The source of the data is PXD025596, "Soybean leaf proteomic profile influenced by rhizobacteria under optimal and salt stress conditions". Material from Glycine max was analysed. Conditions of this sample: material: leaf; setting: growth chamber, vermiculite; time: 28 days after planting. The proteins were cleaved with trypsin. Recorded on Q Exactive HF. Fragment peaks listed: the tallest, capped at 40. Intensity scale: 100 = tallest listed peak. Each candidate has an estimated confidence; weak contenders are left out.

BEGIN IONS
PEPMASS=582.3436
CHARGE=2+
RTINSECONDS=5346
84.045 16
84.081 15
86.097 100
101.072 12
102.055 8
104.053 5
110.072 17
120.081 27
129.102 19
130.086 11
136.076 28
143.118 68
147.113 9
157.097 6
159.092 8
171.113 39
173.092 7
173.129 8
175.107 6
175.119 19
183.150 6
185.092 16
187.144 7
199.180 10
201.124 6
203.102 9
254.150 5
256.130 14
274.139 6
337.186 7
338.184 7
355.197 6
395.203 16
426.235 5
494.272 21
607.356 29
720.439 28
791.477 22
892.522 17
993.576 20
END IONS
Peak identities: 175.12 [y1]; 338.18 [y2]; 395.20 [y3]; 494.27 [y4]; 607.36 [y5]; 720.44 [y6]; 791.48 [y7]; 892.52 [y8]; 993.58 [y9]; 171.11 [b2]; 254.15 [b3-H2O]; 355.20 [b4-H2O]; 426.24 [b5-H2O]; 143.12 [a2]; 129.10 [internal-VG-CO]; 157.10 [internal-VG]; 173.09 [internal-TA]; 173.13 [internal-VT-CO]; 175.11 [internal-TT-CO]; 185.09 [internal-TT-H2O]; 201.12 [internal-VT]; 203.10 [internal-TT]; 256.13 [internal-TTA-H2O]; 274.14 [internal-TTA]; 86.10 [L/I immonium]; 136.08 [Y immonium]
Best candidate: AVTTAILVGYR - high, 99%
Modifications: none; Formula: C53H90N14O15; Monoisotopic mass: 1162.6710 Da; Precursor error: +1.4 ppm; Intensity explained: 77%; Backbone bonds with an ion: 9 of 10